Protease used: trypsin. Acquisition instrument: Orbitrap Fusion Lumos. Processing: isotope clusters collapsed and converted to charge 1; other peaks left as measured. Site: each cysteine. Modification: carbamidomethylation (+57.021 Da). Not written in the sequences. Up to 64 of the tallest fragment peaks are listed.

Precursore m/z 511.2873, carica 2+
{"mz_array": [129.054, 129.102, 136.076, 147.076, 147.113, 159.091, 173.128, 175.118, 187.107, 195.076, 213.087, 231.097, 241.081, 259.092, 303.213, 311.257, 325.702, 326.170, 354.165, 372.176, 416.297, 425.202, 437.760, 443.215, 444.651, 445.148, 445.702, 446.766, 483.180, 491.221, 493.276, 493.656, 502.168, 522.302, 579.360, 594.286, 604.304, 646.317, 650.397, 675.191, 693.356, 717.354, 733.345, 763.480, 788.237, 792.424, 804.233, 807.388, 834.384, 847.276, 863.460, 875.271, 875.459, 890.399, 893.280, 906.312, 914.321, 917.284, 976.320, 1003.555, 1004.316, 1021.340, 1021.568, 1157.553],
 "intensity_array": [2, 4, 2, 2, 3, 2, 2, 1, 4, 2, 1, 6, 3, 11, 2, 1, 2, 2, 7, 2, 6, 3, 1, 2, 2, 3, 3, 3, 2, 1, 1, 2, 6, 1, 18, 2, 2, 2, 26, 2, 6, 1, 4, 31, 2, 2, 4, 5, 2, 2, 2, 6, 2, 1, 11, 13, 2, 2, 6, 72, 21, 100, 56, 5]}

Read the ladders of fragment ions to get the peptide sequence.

The neutral mass is 1020.560 Da for the 2+ precursor at m/z 511.2873.

y ladder from the C-terminus, baseline water + proton = 19.018:
y1 147.113: +128.095 = K
y2 303.213: +156.100 = R
y3 416.297: +113.084 = L/I
y4 579.360: +163.063 = Y
y5 650.397: +71.037 = A
y6 763.480: +113.083 = L/I
MH+ - last y ion: 258.09 = perhaps E + E

b-ion series, N-terminus onward, starting at 1.007 (a proton):
b2 259.092: +258.085 = perhaps E + E
b3 372.176: +113.084 = L/I
b4 443.215: +71.039 = A
b(n) 875.459: +432.244 = an open gap
Last b ion to whole peptide (MH+, less water): 128.10 = K

Sequence with mass gaps: [258.085]LAYLRK. Leu and Ile weigh the same, so both are written L.

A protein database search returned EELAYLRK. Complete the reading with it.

EE accounts for the 258.085 gap (calc. 258.085).
Whole peptide: calculated 1020.560 Da, measured 1020.560.

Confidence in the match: 0.99
Fragment annotation:
y1: 147.113
y2: 303.213
y3: 416.297
y4: 579.360
y5: 650.397
y5^2: 325.702
y6: 763.480
y7^2: 446.766
b2: 259.092
b3: 372.176
b4: 443.215
b7: 875.459
y1-H2O: 129.102
y7-H2O^2: 437.760
b2-H2O: 241.081
b3-H2O: 354.165
b4-H2O: 425.202
a2: 231.097
p: 1021.568
imm Y: 136.076